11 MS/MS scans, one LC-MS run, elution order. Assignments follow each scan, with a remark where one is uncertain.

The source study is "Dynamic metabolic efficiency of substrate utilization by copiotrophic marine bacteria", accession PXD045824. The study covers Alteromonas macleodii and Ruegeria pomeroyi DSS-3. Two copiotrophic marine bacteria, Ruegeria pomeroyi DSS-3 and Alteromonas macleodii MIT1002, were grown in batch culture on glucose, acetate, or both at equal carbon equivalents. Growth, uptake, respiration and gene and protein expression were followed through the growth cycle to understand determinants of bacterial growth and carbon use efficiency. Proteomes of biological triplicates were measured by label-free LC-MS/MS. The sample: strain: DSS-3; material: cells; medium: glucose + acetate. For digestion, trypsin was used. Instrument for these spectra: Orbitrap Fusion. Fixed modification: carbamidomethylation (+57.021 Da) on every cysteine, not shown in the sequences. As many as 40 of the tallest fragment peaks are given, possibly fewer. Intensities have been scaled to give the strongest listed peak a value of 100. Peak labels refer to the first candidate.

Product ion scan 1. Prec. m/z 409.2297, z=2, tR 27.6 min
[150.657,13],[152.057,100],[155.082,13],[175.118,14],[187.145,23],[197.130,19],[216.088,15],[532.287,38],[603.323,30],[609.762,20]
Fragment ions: y1 at 175.118, y6 at 532.287, y7 at 603.323, b2-H2O at 197.130, a2 at 187.145
Shortlist:
1. ITAGAGTAR 90%
Precursor mass error: -0.6 ppm | Backbone bonds with an ion: 3 of 8 | Taxon: Ruegeria pomeroyi | Neutral mass: 816.445 Da

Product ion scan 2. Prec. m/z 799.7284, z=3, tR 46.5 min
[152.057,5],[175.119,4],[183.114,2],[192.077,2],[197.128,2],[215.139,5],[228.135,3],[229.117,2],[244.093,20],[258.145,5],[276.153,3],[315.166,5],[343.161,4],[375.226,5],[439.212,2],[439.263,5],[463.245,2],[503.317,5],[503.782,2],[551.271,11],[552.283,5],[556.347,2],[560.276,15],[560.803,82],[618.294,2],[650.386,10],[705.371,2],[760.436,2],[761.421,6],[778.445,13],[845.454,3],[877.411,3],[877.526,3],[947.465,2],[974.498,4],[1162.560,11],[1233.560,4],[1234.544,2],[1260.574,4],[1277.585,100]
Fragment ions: none
Shortlist: no confident match
Neutral mass: 2396.163 Da

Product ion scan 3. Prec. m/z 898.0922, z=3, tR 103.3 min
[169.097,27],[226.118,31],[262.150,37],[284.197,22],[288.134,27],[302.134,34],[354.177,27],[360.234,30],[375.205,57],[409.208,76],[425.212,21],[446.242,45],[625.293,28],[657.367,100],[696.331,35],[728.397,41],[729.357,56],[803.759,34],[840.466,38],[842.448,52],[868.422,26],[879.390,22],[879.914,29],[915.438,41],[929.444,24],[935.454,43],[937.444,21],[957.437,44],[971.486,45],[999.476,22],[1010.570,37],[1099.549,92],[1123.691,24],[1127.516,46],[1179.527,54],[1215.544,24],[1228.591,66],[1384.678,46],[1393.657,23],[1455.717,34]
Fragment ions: none
Shortlist: not identified
Neutral mass: 2691.255 Da
Part of the spectrum fits: LGIPLKEQMILAGVEGAENAPAEGRK (3+), giving b3 at 284.197, y3 at 360.234, y6 at 657.367, y8 at 842.448, y9 at 971.486, b9 at 1010.570, y11 at 1099.549, y12 at 1228.591, y14 at 1384.678, y15 at 1455.717

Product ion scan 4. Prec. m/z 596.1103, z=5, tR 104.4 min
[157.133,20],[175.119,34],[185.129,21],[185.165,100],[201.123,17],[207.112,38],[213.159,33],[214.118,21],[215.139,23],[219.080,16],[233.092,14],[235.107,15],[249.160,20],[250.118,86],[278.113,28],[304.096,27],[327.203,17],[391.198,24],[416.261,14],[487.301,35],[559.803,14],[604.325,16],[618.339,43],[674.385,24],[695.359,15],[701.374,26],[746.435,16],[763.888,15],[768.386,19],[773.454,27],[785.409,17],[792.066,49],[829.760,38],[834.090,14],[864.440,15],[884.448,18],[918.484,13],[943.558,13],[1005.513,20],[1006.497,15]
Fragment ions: none
Shortlist: unidentified
Neutral mass: 2975.515 Da

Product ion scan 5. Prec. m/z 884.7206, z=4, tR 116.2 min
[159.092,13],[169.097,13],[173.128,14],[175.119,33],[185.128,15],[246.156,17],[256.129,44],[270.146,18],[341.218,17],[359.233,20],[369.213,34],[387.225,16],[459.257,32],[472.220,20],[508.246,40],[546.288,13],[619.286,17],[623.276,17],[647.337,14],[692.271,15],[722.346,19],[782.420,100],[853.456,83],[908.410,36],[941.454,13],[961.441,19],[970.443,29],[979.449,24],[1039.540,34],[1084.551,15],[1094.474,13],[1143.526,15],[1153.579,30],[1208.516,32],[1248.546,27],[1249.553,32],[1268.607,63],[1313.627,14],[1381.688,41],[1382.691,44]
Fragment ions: none
Shortlist: no confident match
Neutral mass: 3534.853 Da
Part of the spectrum fits: VSSIIDNWAPYYIAR (2+), giving y1 at 175.119, y2 at 246.156, b4 at 387.225, y6 at 782.420, y7 at 853.456, y8 at 1039.540, y9 at 1153.579, y10 at 1268.607, y11 at 1381.688

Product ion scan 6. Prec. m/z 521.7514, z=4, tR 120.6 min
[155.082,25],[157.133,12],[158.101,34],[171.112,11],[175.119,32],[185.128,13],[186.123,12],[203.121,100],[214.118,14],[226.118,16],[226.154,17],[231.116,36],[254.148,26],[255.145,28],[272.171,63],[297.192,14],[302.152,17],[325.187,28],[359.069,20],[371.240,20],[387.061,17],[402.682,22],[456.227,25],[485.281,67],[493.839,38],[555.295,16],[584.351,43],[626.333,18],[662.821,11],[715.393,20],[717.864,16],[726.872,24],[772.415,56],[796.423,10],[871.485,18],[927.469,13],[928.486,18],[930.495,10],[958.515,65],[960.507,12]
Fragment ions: none
Shortlist: no reliable match
Neutral mass: 2082.976 Da

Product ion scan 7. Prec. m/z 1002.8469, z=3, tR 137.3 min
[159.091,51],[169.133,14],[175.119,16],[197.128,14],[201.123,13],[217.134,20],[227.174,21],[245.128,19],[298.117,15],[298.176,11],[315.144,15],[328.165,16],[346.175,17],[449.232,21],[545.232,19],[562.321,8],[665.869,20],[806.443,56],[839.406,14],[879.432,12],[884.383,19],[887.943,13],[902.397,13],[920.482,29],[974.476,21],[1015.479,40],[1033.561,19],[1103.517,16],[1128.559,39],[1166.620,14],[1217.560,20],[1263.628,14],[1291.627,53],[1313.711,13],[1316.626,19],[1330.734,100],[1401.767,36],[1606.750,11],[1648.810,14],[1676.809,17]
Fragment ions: none
Shortlist: unknown
Neutral mass: 3005.519 Da

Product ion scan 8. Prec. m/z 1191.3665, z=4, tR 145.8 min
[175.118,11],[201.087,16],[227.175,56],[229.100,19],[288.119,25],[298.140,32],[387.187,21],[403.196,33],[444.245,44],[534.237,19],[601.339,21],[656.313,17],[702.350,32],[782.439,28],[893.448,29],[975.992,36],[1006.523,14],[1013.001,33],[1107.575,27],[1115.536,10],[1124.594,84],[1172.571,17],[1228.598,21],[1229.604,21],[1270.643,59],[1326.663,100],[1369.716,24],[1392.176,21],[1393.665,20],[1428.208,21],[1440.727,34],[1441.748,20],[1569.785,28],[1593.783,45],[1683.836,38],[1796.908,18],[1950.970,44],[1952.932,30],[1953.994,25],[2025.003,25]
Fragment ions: none
Shortlist: no peptide assigned
Neutral mass: 4761.437 Da

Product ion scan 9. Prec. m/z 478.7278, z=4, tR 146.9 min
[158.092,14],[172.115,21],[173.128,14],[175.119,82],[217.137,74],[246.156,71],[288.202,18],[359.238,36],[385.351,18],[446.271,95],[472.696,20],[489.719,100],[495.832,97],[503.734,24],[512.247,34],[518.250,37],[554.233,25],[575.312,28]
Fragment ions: none
Shortlist: unidentified
Neutral mass: 1910.882 Da

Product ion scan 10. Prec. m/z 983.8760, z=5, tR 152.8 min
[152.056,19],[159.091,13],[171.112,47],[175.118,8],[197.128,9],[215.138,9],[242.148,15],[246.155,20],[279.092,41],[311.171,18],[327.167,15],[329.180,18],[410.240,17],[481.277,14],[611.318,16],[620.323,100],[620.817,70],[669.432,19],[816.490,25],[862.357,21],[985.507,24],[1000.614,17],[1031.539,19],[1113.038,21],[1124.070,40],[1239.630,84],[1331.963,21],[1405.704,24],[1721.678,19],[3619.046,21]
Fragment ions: none
Shortlist: not identified
Neutral mass: 4914.344 Da

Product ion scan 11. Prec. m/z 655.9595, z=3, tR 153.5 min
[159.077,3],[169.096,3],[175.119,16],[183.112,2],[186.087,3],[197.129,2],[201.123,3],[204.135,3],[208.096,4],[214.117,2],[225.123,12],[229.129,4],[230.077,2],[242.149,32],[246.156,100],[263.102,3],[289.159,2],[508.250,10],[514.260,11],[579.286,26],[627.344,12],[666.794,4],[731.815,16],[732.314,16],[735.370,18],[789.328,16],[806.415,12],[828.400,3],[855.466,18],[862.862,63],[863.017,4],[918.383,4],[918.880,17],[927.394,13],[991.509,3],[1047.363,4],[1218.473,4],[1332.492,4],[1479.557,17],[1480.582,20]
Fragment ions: none
Shortlist: unknown
Neutral mass: 1964.857 Da